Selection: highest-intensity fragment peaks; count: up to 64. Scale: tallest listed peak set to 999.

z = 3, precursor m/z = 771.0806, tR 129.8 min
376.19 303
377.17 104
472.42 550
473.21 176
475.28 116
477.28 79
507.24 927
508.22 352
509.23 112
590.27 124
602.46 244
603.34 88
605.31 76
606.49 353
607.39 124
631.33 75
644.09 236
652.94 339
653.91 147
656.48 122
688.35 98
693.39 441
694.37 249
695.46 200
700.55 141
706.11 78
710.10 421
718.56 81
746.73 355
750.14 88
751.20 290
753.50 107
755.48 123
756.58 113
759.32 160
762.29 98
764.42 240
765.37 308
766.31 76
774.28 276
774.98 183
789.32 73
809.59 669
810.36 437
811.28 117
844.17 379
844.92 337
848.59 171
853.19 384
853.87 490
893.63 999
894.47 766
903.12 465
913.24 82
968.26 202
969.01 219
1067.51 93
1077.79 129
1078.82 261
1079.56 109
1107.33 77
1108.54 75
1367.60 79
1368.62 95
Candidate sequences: {"(tmt)-TIRPMDMETIEASVMK(tmt) selected as M+1": "fairly high, 85%"}
Chemical formula: C93[13C]8H174N22[15N]2O30S3
Calculated mass: 2309.2199 Da
Source protein: Pyruvate dehydrogenase E1 component subunit beta, mitochondrial (PDHB, P11177)
Position in protein: 270-285
Order not fixed by the main ion series: T1-D6, M7-E8
Marked peaks: 376.19 = y1+, 377.17 = y1+ iso1, 472.42 = b6++, 507.24 = y2+, 508.22 = y2+ iso1, 602.46 = b8++, 606.49 = y3+, 607.39 = y3+ iso1, 644.09 = b9-H2O++, 652.94 = b9++, 693.39 = y4+, 694.37 = y4+ iso1, 700.55 = b10-H2O++, 764.42 = y5+, 774.28 = b11++, 809.59 = b12++, 853.19 = b13++, 893.63 = y6+, 968.26 = b15++, 1367.60 = y10+

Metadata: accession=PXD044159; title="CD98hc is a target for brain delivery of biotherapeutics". Sampled organism(s): Homo sapiens. Digestion of the proteins employed trypsin. Fragment spectra were generated by CID and measured on Orbitrap Fusion. Expect fragment mass errors of up to 0.5 m/z.